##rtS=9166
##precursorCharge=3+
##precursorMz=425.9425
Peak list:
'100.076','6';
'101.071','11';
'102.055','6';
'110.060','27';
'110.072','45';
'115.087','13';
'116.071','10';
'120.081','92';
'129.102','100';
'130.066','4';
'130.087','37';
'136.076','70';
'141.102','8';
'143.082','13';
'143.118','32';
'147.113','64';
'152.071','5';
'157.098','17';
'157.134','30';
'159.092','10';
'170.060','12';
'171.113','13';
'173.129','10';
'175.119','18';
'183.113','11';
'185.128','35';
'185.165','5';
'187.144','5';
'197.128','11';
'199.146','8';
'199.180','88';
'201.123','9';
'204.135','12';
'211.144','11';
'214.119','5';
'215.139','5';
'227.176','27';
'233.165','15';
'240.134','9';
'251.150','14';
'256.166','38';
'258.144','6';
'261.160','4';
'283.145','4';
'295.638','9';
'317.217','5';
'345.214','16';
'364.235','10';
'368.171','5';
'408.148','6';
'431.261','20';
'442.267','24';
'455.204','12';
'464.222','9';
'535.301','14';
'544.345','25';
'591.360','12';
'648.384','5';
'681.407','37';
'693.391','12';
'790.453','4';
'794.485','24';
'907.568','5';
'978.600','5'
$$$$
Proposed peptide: IIAAILHLGNLK (prob. 50%) or ILAAILHLGNLK (prob. 50%)
Observed mass: 1274.806 Da
Peak assignments, assuming the first: 147.113 y1+, 431.261 y4+, 544.345 y5+, 681.407 y6+, 794.485 y7+, 907.568 y8+, 978.600 y9+, 227.176 b2+, 129.102 y1-H2O+, 130.087 y1-NH3+, 199.180 a2+, 256.166 internal IAA, 364.235 internal ILH, 110.072 Imm-H

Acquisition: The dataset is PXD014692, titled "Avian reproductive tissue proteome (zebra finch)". The biological material was derived from Taeniopygia guttata. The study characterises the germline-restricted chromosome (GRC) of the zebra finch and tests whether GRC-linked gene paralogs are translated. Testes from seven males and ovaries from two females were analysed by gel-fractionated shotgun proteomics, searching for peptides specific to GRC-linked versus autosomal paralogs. Conditions of this sample: run type: fraction series; extract: RIPA buffer protein extract, SDS-PAGE in-gel tryptic digest. The sample was digested using trypsin. Acquisition: HCD on Q Exactive.